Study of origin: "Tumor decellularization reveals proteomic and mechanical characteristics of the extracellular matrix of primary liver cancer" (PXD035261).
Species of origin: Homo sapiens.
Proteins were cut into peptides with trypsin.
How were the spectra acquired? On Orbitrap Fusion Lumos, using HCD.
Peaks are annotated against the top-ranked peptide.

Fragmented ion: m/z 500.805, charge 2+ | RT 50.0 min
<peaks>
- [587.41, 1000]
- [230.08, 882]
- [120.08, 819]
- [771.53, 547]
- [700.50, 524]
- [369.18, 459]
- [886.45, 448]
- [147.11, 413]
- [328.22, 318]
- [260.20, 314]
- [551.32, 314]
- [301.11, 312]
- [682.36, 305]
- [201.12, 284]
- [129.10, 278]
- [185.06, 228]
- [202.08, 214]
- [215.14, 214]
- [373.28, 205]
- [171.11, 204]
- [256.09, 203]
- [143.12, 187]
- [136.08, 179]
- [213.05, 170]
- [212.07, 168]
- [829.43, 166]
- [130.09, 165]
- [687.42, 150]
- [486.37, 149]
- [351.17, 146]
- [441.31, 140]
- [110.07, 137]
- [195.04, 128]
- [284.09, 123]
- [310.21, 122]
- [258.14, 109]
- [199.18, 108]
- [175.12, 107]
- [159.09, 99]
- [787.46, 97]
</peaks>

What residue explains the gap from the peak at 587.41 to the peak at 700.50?
Taking the difference yields 113.09, in agreement with leucine or isoleucine (L/I), residue mass 113.08.

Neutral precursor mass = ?
Result 999.595 Da; calc: (m/z − 1.00728) × 2.

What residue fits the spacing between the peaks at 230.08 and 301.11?
Gap: 71.03 | Match: alanine (A) | Residue mass: 71.04

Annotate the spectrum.
147.11: y1 +K, 260.20: y2 +I, 373.28: y3 +L, 486.37: y4 +L, 587.41: y5 +T, 700.50: y6 +L, 771.53: y7 +A, 230.08: b2 +DN, 301.11: b3 +A, 129.10: y1-H2O, 130.09: y1-NH3, 212.07: b2-H2O, 213.05: b2-NH3, 284.09: b3-NH3, 202.08: a2, 215.14: LT internal, 310.21: LTL-H2O internal, 328.22: LTL internal, 441.31: LTLL internal

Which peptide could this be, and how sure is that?
DNALTLLIK
Confidence in the match: confident
Apparently also in the isolation window: LGFMSAFVK (2+, m/z 500.27): 171.11: b2, 551.32: y5, 682.36: y6, 829.43: y7, 886.45: y8